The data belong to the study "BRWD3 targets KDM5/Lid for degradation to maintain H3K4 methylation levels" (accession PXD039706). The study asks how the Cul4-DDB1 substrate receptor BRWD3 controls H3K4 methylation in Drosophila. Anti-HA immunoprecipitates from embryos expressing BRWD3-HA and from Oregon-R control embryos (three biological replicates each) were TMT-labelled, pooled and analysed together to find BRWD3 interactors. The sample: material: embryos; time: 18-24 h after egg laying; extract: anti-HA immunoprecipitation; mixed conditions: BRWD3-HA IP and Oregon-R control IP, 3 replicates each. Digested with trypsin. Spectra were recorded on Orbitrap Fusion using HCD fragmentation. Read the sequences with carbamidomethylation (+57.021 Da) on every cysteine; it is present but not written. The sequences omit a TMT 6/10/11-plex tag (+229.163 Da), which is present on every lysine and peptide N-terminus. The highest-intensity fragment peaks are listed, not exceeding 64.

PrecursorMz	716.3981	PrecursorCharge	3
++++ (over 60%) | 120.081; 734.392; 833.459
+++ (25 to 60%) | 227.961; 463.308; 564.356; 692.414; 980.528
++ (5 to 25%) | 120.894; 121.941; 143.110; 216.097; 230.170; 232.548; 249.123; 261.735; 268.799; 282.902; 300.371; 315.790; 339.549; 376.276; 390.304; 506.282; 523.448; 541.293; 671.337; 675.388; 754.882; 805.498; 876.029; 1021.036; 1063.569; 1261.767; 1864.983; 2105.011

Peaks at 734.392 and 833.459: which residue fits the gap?
Taking the difference yields 99.067, in agreement with valine (V), residue mass 99.068.

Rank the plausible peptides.
EFIDVFTNFLQTSK
Posterior probability: 99%

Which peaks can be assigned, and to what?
{"imm(F)": 120.081, "TN internal": 216.097, "cleaved tag": 230.170, "FT internal": 249.123, "y_1": 376.276, "y_2": 463.308, "b_2": 506.282, "y_3": 564.356, "y_4-NH3": 675.388, "y_4": 692.414, "b_4": 734.392, "y_5": 805.498, "b_5": 833.459, "b_6": 980.528, "b_7-H2O": 1063.569}

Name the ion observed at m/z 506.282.
The ion observed at m/z 506.282 is b_2. It represents the first 2 residues (EF), charge 1+.

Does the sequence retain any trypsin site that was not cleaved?
No, none.

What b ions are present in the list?
b2, b4, b5 and b6.

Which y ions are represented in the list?
y1, y2, y3, y4 and y5.